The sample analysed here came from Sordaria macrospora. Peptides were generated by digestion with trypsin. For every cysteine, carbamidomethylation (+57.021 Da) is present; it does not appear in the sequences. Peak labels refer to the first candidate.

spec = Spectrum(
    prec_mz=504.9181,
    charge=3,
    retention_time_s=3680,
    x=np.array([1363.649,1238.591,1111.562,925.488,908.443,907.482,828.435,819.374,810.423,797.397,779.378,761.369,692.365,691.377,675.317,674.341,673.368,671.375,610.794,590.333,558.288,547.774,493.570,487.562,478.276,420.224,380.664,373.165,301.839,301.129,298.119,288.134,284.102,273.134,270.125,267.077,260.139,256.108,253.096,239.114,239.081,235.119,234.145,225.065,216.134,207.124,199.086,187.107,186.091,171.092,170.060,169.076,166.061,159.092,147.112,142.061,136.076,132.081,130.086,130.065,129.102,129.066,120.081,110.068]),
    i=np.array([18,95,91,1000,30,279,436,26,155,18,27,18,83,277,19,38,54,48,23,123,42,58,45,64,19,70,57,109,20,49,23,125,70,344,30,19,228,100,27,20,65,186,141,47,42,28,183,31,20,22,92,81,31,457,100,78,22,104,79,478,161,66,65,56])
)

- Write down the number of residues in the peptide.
  12 residues in total.

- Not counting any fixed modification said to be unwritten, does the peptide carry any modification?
  Negative.

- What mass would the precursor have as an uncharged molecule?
  1511.732 Da = 3 × (m/z − 1.00728).

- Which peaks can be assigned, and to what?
  147.112 is y1 +K, 234.145 is y2 +S, 420.224 is y3 +W, 590.333 is y5 +GL, 691.377 is y6 +T, 828.435 is y7 +H, 925.488 is y8 +P, 1111.562 is y9 +W, 301.129 is b2 +NW, 129.102 is y1-18, 130.086 is y1-17, 216.134 is y2-18, 673.368 is y6-18, 810.423 is y7-18, 907.482 is y8-18, 547.774 is y9-17^2+, 284.102 is b2-17, 273.134 is a2, 207.124 is internal-PH-28, 235.119 is internal-PH, 239.114 is internal-HT, 260.139 is internal-WT-28, 270.125 is internal-WT-18, 288.134 is internal-WT, 159.092 is immonium W

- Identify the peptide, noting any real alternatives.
  * NWTWPHTGLWSK, 0.99

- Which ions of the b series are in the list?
  b2.

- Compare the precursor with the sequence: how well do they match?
  The calculated m/z is 504.9176, so the error is +1.0 ppm.

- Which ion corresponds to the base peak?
  That's y8 at m/z 925.488, in other words the last 8 residues (PHTGLWSK), charge 1+.

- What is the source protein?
  Phosphoketolase (SMACR_06396, A0A8S8ZI62), residues 804 to 815.